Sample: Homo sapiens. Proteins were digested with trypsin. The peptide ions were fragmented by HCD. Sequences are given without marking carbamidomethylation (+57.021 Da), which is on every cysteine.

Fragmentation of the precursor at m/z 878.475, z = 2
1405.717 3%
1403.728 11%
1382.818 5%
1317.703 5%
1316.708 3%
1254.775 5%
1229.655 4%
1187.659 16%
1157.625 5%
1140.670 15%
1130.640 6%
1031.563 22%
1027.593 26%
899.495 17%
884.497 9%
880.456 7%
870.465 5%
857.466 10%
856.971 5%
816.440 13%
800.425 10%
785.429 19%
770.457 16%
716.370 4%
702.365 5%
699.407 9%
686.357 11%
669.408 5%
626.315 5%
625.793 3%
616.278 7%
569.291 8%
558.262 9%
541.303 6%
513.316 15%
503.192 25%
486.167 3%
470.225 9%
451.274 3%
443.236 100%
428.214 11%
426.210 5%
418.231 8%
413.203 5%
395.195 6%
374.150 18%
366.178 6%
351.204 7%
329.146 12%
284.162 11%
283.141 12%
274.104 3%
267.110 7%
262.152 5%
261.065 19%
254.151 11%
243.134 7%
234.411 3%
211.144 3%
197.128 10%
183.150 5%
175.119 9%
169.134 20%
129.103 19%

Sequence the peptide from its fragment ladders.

Precursor m/z = 878.475, charge = 2+, neutral mass = 1754.935 Da.

Stepping through the y ions from the C-terminus, beginning from water plus a proton (19.018):
y1 175.119: +156.101 = R
y 443.236: +268.117 = tentatively H + M, order unknown
y 558.262: +115.026 = D
y 686.357: +128.095 = K
y 785.429: +99.072 = V
y 884.497: +99.068 = V
y 1031.563: +147.066 = F
y 1130.640: +99.077 = V
y 1187.659: +57.019 = G
y 1316.708: +129.049 = E
y 1403.728: +87.020 = S
Delta (MH+ - last y): 352.21 = an unread stretch

With a proton (1.007) as the starting point, the b ladder from the N-terminus reads:
b2 254.151: +253.144 = tentatively P + R, order unknown
b 569.291: +315.140 = tentatively E + W, order unknown
b 626.315: +57.024 = G

The complement of y 1403.728 lies 99.07 from b 254.151: V

Partial sequence: (253.144 Da)VSEGVFVVKD(268.117 Da)R.

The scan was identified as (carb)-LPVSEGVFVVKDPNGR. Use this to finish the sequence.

Gap 253.144 -> (carb)-LP (253.143)
Gap 268.117 -> PNG (268.117)
Whole peptide: calculated 1754.932 Da, measured 1754.935.

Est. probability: 0.99
Annotation: 443.236: y4; 1031.563: y9; 169.134: internal PV-CO; 129.103: a1; 785.429: y7; 1187.659: y11; 686.357: y6; 254.151: b2; 1403.728: y13; 284.162: internal PVS; 197.128: internal PV; 800.425: y15^2; 884.497: y8; 470.225: internal PVSEG; 175.119: y1; 558.262: y5; 569.291: b5; 1130.640: y10; 702.365: y13^2; 413.203: internal PVSE; 426.210: y4-NH3; 626.315: b6; 1316.708: y12; 274.104: internal SEG